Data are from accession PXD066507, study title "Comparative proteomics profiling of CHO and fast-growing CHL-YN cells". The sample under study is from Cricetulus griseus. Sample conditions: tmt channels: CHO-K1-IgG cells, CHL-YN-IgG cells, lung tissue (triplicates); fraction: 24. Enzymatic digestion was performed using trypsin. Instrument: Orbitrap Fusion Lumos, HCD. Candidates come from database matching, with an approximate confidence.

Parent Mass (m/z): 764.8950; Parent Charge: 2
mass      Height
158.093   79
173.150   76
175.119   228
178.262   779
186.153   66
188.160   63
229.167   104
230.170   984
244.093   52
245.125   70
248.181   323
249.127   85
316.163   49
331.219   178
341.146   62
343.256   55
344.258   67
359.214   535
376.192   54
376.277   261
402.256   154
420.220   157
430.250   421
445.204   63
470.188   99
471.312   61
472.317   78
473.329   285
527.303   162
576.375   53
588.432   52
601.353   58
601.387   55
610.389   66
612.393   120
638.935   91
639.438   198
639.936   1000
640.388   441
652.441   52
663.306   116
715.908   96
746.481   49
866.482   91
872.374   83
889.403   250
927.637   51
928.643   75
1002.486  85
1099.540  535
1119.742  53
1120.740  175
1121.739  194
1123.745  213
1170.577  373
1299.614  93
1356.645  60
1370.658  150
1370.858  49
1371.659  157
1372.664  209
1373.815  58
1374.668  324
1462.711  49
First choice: [TMT6plex]-EAPLPENESASR
Confidence in the match: 0.99
Bonds covered: 7 of 11
Protein match: Ras-responsive element-binding protein 1 (Rreb1, G3HD91)
Residues: 1482-1493
Protein's organism: Cricetulus griseus
Stretches of unproven order: P5-E6, N7-E8, S9-S11
Explained peaks: 230.170 = intact tag, 359.214 = b1, 1099.540 = y10, 640.388 = b4, 430.250 = b2, 1170.577 = y11, 889.403 = y8, 175.119 = y1, 331.219 = a1, 527.303 = b3, 420.220 = y4, 402.256 = a2, 612.393 = a4, 663.306 = y6, 470.188 = internal PENE, 866.482 = b6, 1002.486 = y9, 872.374 = y8-NH3, 158.093 = y1-NH3, 245.125 = y2-NH3, 445.204 = y8^2, 341.146 = internal PEN, 316.163 = y3-NH3